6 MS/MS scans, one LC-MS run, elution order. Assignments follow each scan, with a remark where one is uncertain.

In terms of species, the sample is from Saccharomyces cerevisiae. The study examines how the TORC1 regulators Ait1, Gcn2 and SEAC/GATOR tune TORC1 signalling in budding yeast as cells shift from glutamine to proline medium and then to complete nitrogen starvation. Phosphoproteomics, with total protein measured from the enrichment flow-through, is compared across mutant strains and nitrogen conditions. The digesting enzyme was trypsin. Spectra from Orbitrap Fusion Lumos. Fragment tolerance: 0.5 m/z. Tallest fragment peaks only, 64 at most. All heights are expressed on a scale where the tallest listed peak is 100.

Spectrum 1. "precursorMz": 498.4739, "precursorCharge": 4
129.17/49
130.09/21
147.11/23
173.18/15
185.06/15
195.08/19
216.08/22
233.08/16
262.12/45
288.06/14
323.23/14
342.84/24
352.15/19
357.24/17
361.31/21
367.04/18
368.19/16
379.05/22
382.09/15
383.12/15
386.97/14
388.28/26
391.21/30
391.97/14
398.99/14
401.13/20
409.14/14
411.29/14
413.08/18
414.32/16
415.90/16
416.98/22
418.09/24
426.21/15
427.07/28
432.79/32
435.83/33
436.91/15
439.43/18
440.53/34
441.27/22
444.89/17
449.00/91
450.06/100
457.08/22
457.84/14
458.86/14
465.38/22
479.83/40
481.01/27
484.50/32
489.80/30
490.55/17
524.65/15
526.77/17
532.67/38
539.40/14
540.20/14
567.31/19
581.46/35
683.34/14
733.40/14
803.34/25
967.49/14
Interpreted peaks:
mz,ion
147.11,y1+
262.12,y2+
733.40,y6+
435.83,y7++
967.49,y8+
484.50,y8++
532.67,y9++
581.46,y10++
479.83,y12+++
216.08,b2+
683.34,b6+
129.17,y1-H2O+
Top candidate: SKTS(ph)AQM(ox)PPPHENIDDK - 50%; SKT(ph)SAQM(ox)PPPHENIDDK - 35%; S(ph)KTSAQM(ox)PPPHENIDDK - 10%
Positional isomers that this scan does not fully resolve.

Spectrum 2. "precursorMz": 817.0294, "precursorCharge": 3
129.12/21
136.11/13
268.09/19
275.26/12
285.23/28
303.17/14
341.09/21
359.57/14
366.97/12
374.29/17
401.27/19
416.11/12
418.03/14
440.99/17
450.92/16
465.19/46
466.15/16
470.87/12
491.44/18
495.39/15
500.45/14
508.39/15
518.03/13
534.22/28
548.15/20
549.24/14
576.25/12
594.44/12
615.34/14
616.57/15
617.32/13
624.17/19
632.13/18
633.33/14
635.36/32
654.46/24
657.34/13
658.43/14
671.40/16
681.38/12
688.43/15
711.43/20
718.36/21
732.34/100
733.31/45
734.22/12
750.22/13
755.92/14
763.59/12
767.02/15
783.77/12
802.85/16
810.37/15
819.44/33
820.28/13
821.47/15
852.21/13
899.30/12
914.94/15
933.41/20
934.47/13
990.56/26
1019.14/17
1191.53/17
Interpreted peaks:
mz,ion
303.17,y3+
548.15,y6+
635.36,y7+
732.34,y8+
819.44,y9+
933.41,y10+
990.56,y11+
1191.53,y14+
852.21,y19++
285.23,b2+
658.43,b12++
617.32,y7-H2O+
802.85,y19-H3PO4++
465.19,b8-H3PO4++
681.38,b14-H3PO4++
767.02,b16-H3PO4++
810.37,b17-H3PO4++
374.29,y4+ or b6++
733.31,y8+ iso1
820.28,y9+ iso1
934.47,y10+ iso1
Top candidate: KRPTS(ph)PS(ph)ISGSGSGGNSPSSSAGAR - 25%; KRPT(ph)S(ph)PSISGSGSGGNSPSSSAGAR - 20%; KRPTS(ph)PSIS(ph)GSGSGGNSPSSSAGAR - 15%; KRPTS(ph)PSISGS(ph)GSGGNSPSSSAGAR - 15%
Positional isomers that this scan does not fully resolve.

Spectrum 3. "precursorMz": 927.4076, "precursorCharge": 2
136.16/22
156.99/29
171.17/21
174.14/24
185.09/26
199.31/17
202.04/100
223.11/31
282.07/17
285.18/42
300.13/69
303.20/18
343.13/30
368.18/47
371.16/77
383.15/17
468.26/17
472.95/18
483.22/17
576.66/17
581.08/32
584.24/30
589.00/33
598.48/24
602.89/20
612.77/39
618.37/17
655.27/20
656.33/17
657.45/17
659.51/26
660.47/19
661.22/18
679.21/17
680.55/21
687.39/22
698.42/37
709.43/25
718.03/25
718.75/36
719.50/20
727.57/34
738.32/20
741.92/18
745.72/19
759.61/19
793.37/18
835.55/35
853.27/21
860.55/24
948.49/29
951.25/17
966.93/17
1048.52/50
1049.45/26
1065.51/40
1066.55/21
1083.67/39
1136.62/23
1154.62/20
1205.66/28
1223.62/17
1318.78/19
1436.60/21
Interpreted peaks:
mz,ion
368.18,y3+
483.22,y4+
698.42,y6+
202.04,b2+
303.20,b3+
1083.67,y10-H3PO4+
1154.62,y11-H3PO4+
1436.60,y13-H2O+
185.09,b2-NH3+
285.18,b3-H2O+
383.15,b4-NH3+
655.27,b7-H2O+
174.14,a2+
584.24,y5+ or b6-H2O+
727.57,y14-H3PO4++ or y13++
Top candidate: NSTPSDASS(ph)TKNTDHIV - 40%; NSTPSDASST(ph)KNTDHIV - 35%; NSTPSDAS(ph)STKNTDHIV - 10%; NSTPSDASSTKNT(ph)DHIV - 5%
Positional isomers that this scan does not fully resolve.

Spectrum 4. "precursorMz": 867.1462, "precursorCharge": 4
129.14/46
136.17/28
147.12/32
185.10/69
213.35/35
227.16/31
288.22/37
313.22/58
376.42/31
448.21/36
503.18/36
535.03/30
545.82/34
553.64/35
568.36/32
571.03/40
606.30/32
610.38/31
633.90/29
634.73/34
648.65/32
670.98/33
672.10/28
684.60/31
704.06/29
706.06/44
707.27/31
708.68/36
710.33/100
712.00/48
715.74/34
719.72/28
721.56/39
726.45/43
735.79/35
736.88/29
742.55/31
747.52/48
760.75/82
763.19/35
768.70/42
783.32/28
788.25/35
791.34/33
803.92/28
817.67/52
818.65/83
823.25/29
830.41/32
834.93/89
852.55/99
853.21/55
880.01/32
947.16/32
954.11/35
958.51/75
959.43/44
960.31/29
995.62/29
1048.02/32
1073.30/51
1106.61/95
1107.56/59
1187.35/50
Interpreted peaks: none made
Top candidate: unknown

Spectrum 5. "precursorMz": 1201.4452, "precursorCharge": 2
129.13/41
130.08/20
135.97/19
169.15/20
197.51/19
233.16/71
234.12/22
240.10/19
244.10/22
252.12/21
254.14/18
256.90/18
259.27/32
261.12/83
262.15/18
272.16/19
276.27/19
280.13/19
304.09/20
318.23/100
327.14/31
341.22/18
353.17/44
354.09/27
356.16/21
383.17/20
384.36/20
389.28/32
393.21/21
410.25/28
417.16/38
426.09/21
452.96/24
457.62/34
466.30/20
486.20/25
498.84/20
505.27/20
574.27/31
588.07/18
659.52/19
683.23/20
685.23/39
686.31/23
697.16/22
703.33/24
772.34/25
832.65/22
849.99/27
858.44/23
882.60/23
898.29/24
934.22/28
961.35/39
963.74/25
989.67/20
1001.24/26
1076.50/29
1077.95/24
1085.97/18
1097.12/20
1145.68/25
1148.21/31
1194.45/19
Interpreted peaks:
mz,ion
276.27,y2+
505.27,y4+
261.12,b2+
318.23,b3+
417.16,b4+
129.13,y1-H2O+
574.27,y5-H3PO4+
703.33,y6-H3PO4+
961.35,y8-H3PO4+
1076.50,y9-H3PO4+
233.16,a2+
389.28,a4+
Top candidate: M(ox)IGVLNNSS(ph)ESDEEES(ph)NDEK - 40%; M(ox)IGVLNNS(ph)SESDEEES(ph)NDEK - 35%; M(ox)IGVLNNSSES(ph)DEEES(ph)NDEK - 20%
Positional isomers that this scan does not fully resolve.

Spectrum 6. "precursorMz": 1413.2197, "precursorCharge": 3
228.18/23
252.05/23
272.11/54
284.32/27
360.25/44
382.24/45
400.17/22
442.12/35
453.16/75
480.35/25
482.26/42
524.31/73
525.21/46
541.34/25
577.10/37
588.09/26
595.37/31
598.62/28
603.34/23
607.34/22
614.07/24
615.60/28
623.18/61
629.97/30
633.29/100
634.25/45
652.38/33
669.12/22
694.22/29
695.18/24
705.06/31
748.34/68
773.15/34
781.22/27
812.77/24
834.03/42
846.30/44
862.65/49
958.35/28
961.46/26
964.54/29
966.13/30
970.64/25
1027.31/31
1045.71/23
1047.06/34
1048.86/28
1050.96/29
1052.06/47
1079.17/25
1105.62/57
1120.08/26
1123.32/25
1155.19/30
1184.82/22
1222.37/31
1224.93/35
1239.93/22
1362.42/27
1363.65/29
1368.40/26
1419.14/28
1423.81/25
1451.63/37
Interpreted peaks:
mz,ion
633.29,y6+
748.34,y7+
1239.93,y22++
382.24,b3+
453.16,b4+
524.31,b5+
623.18,b6+
694.22,b7+
781.22,b8+
958.35,y9-NH3+
482.26,b10-H3PO4++
634.25,y6+ iso1
Top candidate: DHEAAVASVT(ph)AADNDDPM(ox)DIDDTDADT(ph)DAENLDPSSQSK - 20%; DHEAAVAS(ph)VTAADNDDPM(ox)DIDDTDADT(ph)DAENLDPSSQSK - 15%; DHEAAVASVTAADNDDPM(ox)DIDDT(ph)DADT(ph)DAENLDPSSQSK - 15%; DHEAAVASVT(ph)AADNDDPM(ox)DIDDT(ph)DADTDAENLDPSSQSK - 10%
Positional isomers that this scan does not fully resolve.